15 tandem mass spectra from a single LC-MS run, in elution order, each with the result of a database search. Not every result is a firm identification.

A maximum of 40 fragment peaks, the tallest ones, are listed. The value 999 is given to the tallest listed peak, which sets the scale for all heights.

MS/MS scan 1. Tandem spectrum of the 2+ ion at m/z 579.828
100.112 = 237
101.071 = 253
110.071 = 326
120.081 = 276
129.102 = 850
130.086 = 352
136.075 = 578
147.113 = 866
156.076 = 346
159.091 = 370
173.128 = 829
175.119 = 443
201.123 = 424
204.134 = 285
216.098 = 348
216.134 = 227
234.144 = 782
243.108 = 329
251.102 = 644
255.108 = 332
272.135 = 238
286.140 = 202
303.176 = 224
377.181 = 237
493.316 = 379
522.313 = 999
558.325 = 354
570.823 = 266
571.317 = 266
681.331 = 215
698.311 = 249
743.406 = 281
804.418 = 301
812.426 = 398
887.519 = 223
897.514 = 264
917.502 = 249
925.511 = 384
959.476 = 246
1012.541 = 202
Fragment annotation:
* 147.113 = y1 +K
* 234.144 = y2 +S
* 887.519 = y9
* 522.313 = y10++ +R
* 272.135 = b2 +DR
* 812.426 = b8
* 925.511 = b9 +L
* 1012.541 = b10 +S
* 129.102 = y1-H2O
* 130.086 = y1-NH3
* 216.134 = y2-H2O
* 255.108 = b2-NH3
* 897.514 = a9
* 570.823 = parent-H2O++
* 571.317 = parent-NH3++
Leading candidate: DRPTVVSGLSK
Assignment confidence: 99%
Close rivals: n/a
Modified residues: none
Observed mass: 1157.641 Da

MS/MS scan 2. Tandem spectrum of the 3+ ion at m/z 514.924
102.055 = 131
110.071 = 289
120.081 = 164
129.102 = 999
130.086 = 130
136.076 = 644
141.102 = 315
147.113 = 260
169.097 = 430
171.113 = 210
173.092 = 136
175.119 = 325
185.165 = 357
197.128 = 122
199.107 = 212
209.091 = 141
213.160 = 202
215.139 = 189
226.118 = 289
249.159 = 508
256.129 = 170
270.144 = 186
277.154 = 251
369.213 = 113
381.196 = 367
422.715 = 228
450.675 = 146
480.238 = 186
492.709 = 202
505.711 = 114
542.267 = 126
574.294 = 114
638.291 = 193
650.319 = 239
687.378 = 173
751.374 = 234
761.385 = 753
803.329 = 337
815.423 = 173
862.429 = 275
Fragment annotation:
* 175.119 = y1 +R
* 803.329 = y6
* 650.319 = y11++
* 226.118 = b2-H2O
Leading candidate: DKPSALKPDDWDR
Assignment confidence: 90%
Close rivals: n/a
Modified residues: none
Observed mass: 1541.750 Da

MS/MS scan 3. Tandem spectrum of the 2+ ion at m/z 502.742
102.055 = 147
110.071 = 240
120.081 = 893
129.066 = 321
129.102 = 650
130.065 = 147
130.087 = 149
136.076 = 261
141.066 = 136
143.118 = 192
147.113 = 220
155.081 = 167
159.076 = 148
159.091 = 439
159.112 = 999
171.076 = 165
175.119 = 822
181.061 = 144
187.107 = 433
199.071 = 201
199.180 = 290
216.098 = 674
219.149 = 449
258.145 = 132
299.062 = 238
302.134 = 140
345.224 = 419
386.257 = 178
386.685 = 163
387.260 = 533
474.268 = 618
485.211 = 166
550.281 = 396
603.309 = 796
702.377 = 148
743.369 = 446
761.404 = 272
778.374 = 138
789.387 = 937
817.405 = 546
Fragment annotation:
* 175.119 = y1 +R
* 345.224 = y3 +GL
* 474.268 = y4 +E
* 603.309 = y5 +E
* 789.387 = y6 +W
* 216.098 = b2 +TN
* 386.685 = y6-NH3++
* 199.071 = b2-NH3
* 102.055 = E immonium
* 159.091 = W immonium
Leading candidate: TNWEEGLR
Assignment confidence: 99%
Close rivals: n/a
Modified residues: none
Observed mass: 1003.469 Da

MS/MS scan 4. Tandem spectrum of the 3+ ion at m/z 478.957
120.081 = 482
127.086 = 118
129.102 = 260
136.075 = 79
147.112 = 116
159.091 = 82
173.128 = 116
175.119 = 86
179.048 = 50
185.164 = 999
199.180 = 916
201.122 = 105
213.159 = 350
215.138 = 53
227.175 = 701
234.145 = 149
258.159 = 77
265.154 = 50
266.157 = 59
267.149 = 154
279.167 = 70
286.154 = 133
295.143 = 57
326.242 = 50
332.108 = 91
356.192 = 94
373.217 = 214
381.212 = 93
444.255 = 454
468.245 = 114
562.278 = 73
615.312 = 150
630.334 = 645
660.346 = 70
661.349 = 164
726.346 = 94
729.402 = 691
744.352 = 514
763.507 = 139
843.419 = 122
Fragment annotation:
* 147.112 = y1 +K
* 763.507 = y7
* 201.122 = b2 +IS
* 129.102 = y1-H2O
* 173.128 = a2
Leading candidate: ISEDVKPPPLVLK
Assignment confidence: 90%
Close rivals: n/a
Modified residues: none
Observed mass: 1433.849 Da
Looks chimeric with: LVEFSFSK (2+, m/z 478.76): b2 213.159, y2 234.145, y3 381.212, y4 468.245, y5 615.312, y6 744.352, y7 843.419

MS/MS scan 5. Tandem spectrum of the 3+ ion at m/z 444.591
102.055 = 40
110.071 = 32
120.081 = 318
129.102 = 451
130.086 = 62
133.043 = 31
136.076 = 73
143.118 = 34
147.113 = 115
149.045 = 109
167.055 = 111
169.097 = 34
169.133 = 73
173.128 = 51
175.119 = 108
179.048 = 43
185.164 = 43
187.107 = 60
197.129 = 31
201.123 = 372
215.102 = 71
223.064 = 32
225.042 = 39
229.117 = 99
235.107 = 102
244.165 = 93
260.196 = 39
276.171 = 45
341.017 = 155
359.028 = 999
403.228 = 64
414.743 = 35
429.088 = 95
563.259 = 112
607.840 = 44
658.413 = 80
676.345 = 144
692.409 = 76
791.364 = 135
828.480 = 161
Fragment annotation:
* 147.113 = y1 +K
* 260.196 = y2 +L
* 828.480 = y8
* 414.743 = y8++
* 229.117 = b2 +VE
* 129.102 = y1-H2O
* 130.086 = y1-NH3
* 607.840 = y11-H2O++
* 201.123 = a2
* 102.055 = E immonium
* 120.081 = F immonium
Leading candidate: VEFKPESIAALK
Assignment confidence: 90%
Close rivals: n/a
Modified residues: none
Observed mass: 1330.751 Da

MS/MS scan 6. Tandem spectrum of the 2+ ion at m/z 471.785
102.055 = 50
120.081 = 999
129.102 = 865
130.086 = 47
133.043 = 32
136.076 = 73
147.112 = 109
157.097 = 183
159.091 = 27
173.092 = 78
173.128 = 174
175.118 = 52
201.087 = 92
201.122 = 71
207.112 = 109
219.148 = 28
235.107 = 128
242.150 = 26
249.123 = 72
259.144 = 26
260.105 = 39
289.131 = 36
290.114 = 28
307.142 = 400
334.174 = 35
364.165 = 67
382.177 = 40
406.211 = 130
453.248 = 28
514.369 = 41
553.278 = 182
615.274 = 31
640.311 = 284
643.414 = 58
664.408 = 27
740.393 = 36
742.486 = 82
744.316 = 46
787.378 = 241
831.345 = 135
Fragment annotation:
* 175.118 = y1 +R
* 514.369 = y4 +LLL
* 643.414 = y5 +E
* 742.486 = y6 +V
* 201.087 = b2 +AE
* 173.092 = a2
* 102.055 = E immonium
Leading candidate: AEVELLLR
Assignment confidence: 85%
Close rivals: n/a
Modified residues: none
Observed mass: 941.555 Da

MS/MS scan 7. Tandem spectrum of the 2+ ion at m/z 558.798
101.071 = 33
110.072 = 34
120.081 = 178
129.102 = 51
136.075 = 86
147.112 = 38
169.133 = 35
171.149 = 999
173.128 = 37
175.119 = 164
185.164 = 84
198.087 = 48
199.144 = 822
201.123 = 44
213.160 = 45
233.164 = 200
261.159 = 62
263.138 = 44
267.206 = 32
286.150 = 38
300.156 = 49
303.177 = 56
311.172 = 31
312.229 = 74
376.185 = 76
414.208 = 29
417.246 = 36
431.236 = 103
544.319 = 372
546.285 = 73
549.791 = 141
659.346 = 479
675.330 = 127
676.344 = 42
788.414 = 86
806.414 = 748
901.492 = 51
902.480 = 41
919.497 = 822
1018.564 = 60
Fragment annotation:
* 175.119 = y1 +R
* 417.246 = y3 +IE
* 546.285 = y4 +E
* 675.330 = y5 +E
* 788.414 = y6 +L
* 901.492 = y7 +L
* 286.150 = y2-H2O
* 198.087 = b2-H2O
* 311.172 = b3-H2O
* 101.071 = a1
* 549.791 = parent-H2O++
Leading candidate: QSLLEEIER
Assignment confidence: 90%
Close rivals: n/a
Modified residues: none
Observed mass: 1115.581 Da

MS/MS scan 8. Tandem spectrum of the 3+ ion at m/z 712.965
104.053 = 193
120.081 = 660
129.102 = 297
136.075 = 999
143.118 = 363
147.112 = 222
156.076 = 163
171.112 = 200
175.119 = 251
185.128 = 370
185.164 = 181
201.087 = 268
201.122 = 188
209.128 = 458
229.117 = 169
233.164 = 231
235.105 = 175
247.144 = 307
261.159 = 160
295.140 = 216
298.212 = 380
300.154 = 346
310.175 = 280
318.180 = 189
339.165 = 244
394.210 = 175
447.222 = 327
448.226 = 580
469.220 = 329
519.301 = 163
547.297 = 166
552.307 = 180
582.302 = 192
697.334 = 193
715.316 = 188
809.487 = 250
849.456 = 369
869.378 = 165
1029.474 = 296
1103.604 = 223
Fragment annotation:
* 175.119 = y1 +R
* 469.220 = y3 +YM
* 582.302 = y4 +I
* 697.334 = y5 +D
* 869.378 = y7 +GD
* 171.112 = b2 +GI
* 143.118 = a2
* 104.053 = M immonium
* 136.075 = Y immonium
Leading candidate: GIGDGTVSYGMDDGDDIYMR
Assignment confidence: 90%
Close rivals: n/a
Modified residues: none
Observed mass: 2135.873 Da

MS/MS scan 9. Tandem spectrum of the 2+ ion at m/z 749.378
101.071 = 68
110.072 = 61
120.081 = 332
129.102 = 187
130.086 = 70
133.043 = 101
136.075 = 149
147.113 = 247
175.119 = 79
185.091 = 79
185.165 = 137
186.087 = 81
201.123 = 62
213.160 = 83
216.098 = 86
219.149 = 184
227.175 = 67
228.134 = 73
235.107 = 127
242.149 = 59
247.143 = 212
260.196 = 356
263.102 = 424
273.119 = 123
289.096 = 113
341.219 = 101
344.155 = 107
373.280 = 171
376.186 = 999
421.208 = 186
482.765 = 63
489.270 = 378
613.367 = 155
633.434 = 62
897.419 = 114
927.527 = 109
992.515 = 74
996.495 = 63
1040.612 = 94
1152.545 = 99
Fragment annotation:
* 175.119 = y1 +R
* 992.515 = y8
* 1152.545 = y9 +C[+57.0215]
* 247.143 = b2 +VF
* 219.149 = a2
* 101.071 = Q immonium
* 120.081 = F immonium
* 133.043 = C(cam) immonium
Leading candidate: VFVC[+57.0215]TDQVFLNR
Assignment confidence: 90%
Close rivals: n/a
Modified residues: carbamidomethylation on C4
Observed mass: 1496.741 Da

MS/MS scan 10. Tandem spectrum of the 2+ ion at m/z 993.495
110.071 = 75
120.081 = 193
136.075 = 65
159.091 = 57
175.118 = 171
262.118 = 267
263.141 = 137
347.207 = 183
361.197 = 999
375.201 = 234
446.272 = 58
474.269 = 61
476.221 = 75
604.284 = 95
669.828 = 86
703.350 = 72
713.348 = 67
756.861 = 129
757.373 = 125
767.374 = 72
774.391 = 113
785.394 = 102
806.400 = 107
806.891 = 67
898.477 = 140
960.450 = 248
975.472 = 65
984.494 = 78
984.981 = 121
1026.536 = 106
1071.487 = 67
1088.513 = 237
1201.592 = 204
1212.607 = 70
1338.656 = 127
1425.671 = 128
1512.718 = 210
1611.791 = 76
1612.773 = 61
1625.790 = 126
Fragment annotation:
* 175.118 = y1 +R
* 361.197 = y2 +W
* 476.221 = y3 +D
* 604.284 = y4 +Q
* 703.350 = y5 +V
* 774.391 = y6 +A
* 960.450 = y8 +GE
* 1088.513 = y9 +Q
* 1201.592 = y10 +L
* 1338.656 = y11 +H
* 669.828 = y11++
* 1425.671 = y12 +S
* 713.348 = y12++
* 1512.718 = y13 +S
* 756.861 = y13++
* 1611.791 = y14 +V
* 806.400 = y14++
* 262.118 = b3 +GGF
* 375.201 = b4 +I
* 474.269 = b5 +V
* 785.394 = b8 +SSH
* 898.477 = b9 +L
* 1026.536 = b10 +Q
* 1212.607 = b12 +GE
* 1625.790 = b16
* 757.373 = y6-NH3
* 1071.487 = y9-NH3
* 767.374 = b8-H2O
* 347.207 = a4
* 446.272 = a5
* 984.494 = parent-H2O++
* 984.981 = parent-NH3++
* 110.071 = H immonium
* 120.081 = F immonium
* 159.091 = W immonium
Leading candidate: GGFIVSSHLQGEAVQDWR
Assignment confidence: 99%
Close rivals: n/a
Modified residues: none
Observed mass: 1984.975 Da

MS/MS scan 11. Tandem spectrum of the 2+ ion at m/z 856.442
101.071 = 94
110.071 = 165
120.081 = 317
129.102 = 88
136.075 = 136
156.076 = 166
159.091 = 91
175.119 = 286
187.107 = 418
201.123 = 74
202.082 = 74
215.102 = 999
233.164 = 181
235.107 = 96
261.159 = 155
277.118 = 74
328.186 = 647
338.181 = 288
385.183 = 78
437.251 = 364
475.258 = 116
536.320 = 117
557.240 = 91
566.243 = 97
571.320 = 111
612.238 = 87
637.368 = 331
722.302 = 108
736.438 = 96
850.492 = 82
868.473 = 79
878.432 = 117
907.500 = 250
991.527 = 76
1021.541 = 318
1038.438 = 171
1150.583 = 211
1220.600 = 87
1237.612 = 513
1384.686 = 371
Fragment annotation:
* 175.119 = y1 +R
* 338.181 = y2 +Y
* 437.251 = y3 +V
* 536.320 = y4 +V
* 637.368 = y5 +T
* 736.438 = y6 +V
* 907.500 = y8 +GN
* 1021.541 = y9 +N
* 1150.583 = y10 +E
* 1237.612 = y11 +S
* 1384.686 = y12 +F
* 215.102 = b2 +DV
* 328.186 = b3 +I
* 475.258 = b4 +F
* 1220.600 = y11-NH3
* 187.107 = a2
* 201.123 = int(VT)
* 233.164 = int(IF-CO)
* 235.107 = int(FS)
* 261.159 = int(IF)
* 385.183 = int(NGNV)
* 120.081 = F immonium
* 136.075 = Y immonium
Leading candidate: DVIFSENGNVTVVYR
Assignment confidence: 90%
Close rivals: n/a
Modified residues: none
Observed mass: 1710.869 Da

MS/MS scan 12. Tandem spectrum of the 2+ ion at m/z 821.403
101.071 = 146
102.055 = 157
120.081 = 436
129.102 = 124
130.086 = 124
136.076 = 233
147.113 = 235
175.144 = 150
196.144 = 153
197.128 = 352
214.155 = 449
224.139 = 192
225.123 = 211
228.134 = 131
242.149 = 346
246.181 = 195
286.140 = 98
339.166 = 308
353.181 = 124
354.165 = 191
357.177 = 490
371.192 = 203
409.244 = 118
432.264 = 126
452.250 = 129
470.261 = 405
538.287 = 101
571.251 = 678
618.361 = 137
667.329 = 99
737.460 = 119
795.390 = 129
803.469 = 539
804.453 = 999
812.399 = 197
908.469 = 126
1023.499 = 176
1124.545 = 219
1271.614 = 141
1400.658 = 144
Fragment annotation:
* 147.113 = y1 +K
* 246.181 = y2 +V
* 409.244 = y3 +Y
* 538.287 = y4 +E
* 667.329 = y5 +E
* 795.390 = y6 +Q
* 908.469 = y7 +I
* 1023.499 = y8 +D
* 1124.545 = y9 +T
* 1271.614 = y10 +F
* 1400.658 = y11 +E
* 242.149 = b2 +QL
* 371.192 = b3 +E
* 129.102 = y1-H2O
* 130.086 = y1-NH3
* 224.139 = b2-H2O
* 225.123 = b2-NH3
* 353.181 = b3-H2O
* 354.165 = b3-NH3
* 101.071 = a1
* 214.155 = a2
* 812.399 = parent-H2O++
* 357.177 = int(DIQ)
* 102.055 = E immonium
* 120.081 = F immonium
* 136.076 = Y immonium
Leading candidate: QLEFTDIQEEYVK
Assignment confidence: 99%
Close rivals: n/a
Modified residues: none
Observed mass: 1640.791 Da

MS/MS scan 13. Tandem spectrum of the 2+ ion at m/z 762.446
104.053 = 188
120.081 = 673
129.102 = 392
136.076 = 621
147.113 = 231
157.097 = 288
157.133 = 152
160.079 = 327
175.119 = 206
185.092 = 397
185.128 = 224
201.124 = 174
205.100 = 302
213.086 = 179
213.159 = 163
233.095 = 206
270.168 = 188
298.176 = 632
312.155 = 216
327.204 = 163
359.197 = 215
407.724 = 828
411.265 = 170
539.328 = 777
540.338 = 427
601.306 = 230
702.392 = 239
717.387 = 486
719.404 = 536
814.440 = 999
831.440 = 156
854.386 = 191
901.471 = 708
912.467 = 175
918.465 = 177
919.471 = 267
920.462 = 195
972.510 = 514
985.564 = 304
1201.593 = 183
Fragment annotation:
* 147.113 = y1 +K
* 985.564 = y9
* 185.092 = b2 +SP
* 298.176 = b3 +L
* 129.102 = y1-H2O
* 157.097 = a2
Leading candidate: SPLLQGQALLDLQK
Assignment confidence: 90%
Close rivals: n/a
Modified residues: none
Observed mass: 1522.877 Da
Looks chimeric with: VPDVEKPSFMAIASPPSLASSR (3+, m/z 762.73): y1 175.119, b3 312.155, y7 717.387, y8 814.440, y9 901.471, y10 972.510, b11 1201.593

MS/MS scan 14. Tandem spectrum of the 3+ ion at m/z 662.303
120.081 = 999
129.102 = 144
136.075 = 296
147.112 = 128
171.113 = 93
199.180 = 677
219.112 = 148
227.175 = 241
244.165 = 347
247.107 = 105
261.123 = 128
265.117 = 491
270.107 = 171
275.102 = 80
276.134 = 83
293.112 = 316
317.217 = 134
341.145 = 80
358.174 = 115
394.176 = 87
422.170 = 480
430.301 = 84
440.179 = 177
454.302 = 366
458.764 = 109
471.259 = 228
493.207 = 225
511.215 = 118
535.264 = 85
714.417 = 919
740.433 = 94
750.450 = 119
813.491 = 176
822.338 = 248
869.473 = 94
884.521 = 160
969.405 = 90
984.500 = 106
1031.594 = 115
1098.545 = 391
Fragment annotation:
* 535.264 = y4
* 822.338 = y7 +GDD
* 969.405 = y8 +F
* 276.134 = b2 +FQ
* 358.174 = b3-NH3
* 120.081 = F immonium
Leading candidate: FQVAMVPGDAFGDDSC[+57.0215]IR
Assignment confidence: 60%
Close rivals: n/a
Observed mass: 1983.887 Da

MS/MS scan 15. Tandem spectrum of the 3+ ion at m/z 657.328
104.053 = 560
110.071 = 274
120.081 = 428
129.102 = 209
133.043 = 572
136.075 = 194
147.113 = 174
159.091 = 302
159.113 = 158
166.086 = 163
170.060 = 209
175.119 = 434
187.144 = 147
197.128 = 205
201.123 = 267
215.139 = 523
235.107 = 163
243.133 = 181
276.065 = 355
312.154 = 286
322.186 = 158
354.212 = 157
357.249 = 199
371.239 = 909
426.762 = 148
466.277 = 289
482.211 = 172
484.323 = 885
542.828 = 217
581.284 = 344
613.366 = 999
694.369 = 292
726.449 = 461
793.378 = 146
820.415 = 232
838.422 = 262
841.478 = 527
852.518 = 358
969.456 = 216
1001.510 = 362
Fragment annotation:
* 175.119 = y1 +R
* 371.239 = y3 +PV
* 484.323 = y4 +L
* 613.366 = y5 +E
* 726.449 = y6 +L
* 841.478 = y7 +D
* 1001.510 = y8 +C[+57.0215]
* 322.186 = b3 +ALH
* 581.284 = b5 +C[+57.0215]V
* 694.369 = b6 +I
* 838.422 = b8 +SG
* 969.456 = b9 +M
* 354.212 = y3-NH3
* 820.415 = b8-H2O
* 197.128 = int(PV)
* 201.123 = int(IS)
* 215.139 = int(LE-CO)
* 243.133 = int(LE)
* 276.065 = int(C[+57.0215]D)
* 104.053 = M immonium
* 110.071 = H immonium
* 133.043 = C(cam) immonium
Leading candidate: ALHC[+57.0215]VISGMC[+57.0215]DLELPVR
Assignment confidence: 99%
Close rivals: n/a
Modified residues: carbamidomethylation on C4 and carbamidomethylation on C10
Observed mass: 1968.962 Da

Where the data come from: Source organism: Arabidopsis thaliana. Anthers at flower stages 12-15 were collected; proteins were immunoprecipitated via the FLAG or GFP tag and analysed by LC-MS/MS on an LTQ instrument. The sample: material: anthers; time: flower stage 12-15; genotype: QQS overexpression (35S:QQS-Flag); extract: anti-FLAG immunoprecipitation. The protease used was trypsin. Spectra from LTQ, fragmentation method HCD.